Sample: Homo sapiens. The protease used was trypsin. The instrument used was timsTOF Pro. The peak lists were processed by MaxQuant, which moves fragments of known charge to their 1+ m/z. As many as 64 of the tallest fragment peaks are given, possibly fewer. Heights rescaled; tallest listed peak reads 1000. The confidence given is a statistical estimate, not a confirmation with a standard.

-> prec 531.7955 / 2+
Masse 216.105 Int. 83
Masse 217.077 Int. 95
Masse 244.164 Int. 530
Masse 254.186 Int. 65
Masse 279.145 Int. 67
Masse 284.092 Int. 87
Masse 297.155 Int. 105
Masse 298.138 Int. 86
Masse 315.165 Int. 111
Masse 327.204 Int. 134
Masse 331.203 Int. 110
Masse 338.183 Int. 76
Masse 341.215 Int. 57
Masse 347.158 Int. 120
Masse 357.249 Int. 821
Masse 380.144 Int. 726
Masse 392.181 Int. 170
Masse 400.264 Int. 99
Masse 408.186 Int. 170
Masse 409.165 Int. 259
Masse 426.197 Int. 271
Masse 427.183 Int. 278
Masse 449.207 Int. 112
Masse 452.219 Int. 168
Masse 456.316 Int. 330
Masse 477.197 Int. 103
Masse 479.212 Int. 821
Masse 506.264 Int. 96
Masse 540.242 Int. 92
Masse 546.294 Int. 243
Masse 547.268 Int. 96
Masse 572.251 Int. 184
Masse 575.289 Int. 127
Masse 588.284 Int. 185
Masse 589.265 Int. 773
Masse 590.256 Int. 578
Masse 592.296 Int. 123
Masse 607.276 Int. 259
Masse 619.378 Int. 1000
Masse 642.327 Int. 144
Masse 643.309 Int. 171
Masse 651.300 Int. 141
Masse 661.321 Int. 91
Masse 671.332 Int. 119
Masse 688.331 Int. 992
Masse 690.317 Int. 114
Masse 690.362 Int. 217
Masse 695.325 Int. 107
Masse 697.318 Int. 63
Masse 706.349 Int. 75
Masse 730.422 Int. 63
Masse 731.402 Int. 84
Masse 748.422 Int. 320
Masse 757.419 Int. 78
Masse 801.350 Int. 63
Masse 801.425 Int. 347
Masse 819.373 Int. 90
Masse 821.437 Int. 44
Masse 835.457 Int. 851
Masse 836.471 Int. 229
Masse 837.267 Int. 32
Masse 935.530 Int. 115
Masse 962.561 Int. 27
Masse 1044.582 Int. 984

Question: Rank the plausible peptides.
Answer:
- QVSEYVLPK (prob. 0.99)

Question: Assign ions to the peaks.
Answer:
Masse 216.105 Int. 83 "?"
Masse 217.077 Int. 95 "?"
Masse 244.164 Int. 530 "y2"
Masse 254.186 Int. 65 "?"
Masse 279.145 Int. 67 "?"
Masse 284.092 Int. 87 "?"
Masse 297.155 Int. 105 "b3-H2O"
Masse 298.138 Int. 86 "b3-NH3"
Masse 315.165 Int. 111 "b3"
Masse 327.204 Int. 134 "?"
Masse 331.203 Int. 110 "?"
Masse 338.183 Int. 76 "?"
Masse 341.215 Int. 57 "?"
Masse 347.158 Int. 120 "?"
Masse 357.249 Int. 821 "y3"
Masse 380.144 Int. 726 "int SEY"
Masse 392.181 Int. 170 "int EYV"
Masse 400.264 Int. 99 "?"
Masse 408.186 Int. 170 "?"
Masse 409.165 Int. 259 "?"
Masse 426.197 Int. 271 "b4-H2O"
Masse 427.183 Int. 278 "b4-NH3"
Masse 449.207 Int. 112 "?"
Masse 452.219 Int. 168 "?"
Masse 456.316 Int. 330 "y4"
Masse 477.197 Int. 103 "?"
Masse 479.212 Int. 821 "int VSEY"
Masse 506.264 Int. 96 "?"
Masse 540.242 Int. 92 "?"
Masse 546.294 Int. 243 "?"
Masse 547.268 Int. 96 "?"
Masse 572.251 Int. 184 "?"
Masse 575.289 Int. 127 "?"
Masse 588.284 Int. 185 "?"
Masse 589.265 Int. 773 "b5-H2O"
Masse 590.256 Int. 578 "b5-NH3"
Masse 592.296 Int. 123 "?"
Masse 607.276 Int. 259 "b5"
Masse 619.378 Int. 1000 "y5"
Masse 642.327 Int. 144 "?"
Masse 643.309 Int. 171 "?"
Masse 651.300 Int. 141 "?"
Masse 661.321 Int. 91 "?"
Masse 671.332 Int. 119 "?"
Masse 688.331 Int. 992 "b6-H2O"
Masse 690.317 Int. 114 "?"
Masse 690.362 Int. 217 "?"
Masse 695.325 Int. 107 "?"
Masse 697.318 Int. 63 "?"
Masse 706.349 Int. 75 "b6"
Masse 730.422 Int. 63 "y6-H2O"
Masse 731.402 Int. 84 "y6-NH3"
Masse 748.422 Int. 320 "y6"
Masse 757.419 Int. 78 "?"
Masse 801.350 Int. 63 "?"
Masse 801.425 Int. 347 "b7-H2O"
Masse 819.373 Int. 90 "?"
Masse 821.437 Int. 44 "?"
Masse 835.457 Int. 851 "y7"
Masse 836.471 Int. 229 "?"
Masse 837.267 Int. 32 "?"
Masse 935.530 Int. 115 "?"
Masse 962.561 Int. 27 "?"
Masse 1044.582 Int. 984 "?"

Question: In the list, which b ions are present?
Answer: b3, b5 and b6.

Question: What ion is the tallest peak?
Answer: The annotation at m/z 619.378 is y5, which stands for the last 5 residues (YVLPK), charge 1+.

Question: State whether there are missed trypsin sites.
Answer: No, none.